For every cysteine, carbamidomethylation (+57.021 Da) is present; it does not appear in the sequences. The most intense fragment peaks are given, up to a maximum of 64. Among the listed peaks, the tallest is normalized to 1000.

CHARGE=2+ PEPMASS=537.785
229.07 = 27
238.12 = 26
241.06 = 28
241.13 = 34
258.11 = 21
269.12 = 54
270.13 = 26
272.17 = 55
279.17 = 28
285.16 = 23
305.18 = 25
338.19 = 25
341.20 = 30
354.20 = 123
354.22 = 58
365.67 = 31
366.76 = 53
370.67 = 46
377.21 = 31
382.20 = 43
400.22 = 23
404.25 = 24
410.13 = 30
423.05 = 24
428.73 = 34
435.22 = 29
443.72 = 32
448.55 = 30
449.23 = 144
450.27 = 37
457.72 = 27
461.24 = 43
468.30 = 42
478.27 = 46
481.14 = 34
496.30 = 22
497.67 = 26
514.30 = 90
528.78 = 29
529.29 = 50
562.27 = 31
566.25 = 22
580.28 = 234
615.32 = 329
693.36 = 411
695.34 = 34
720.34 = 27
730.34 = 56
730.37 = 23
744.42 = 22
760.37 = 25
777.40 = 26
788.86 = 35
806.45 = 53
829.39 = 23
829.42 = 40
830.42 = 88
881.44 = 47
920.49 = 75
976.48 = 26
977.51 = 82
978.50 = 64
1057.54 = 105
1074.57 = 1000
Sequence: PGNIIMSGGTK
Conf.: very high, 99%
Mods: none; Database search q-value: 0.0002; Protein match: TldD/PmbA family protein (CCNA_02915, A0A0H3CB00); Protein positions: 330-340
Marked peaks: a3+ (241.13) | b3+ (269.12) | int. GNI (285.16) | b4+ (382.20) | y5+ (449.23) | b5-NH3+ (478.27) | parent-H2O++ (528.78) | y6-H2O+ (562.27) | y6+ (580.28) | y7+ (693.36) | y8+ (806.45) | y9+ (920.49) | y10+ (977.51) | parent+ (1074.57)

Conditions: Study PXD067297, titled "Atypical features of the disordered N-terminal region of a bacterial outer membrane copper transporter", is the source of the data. The material is from Caulobacter vibrioides NA1000. Conditions of this sample: strain: NA1000; medium: PYE. Digested with trypsin. The peptides were measured on timsTOF Pro.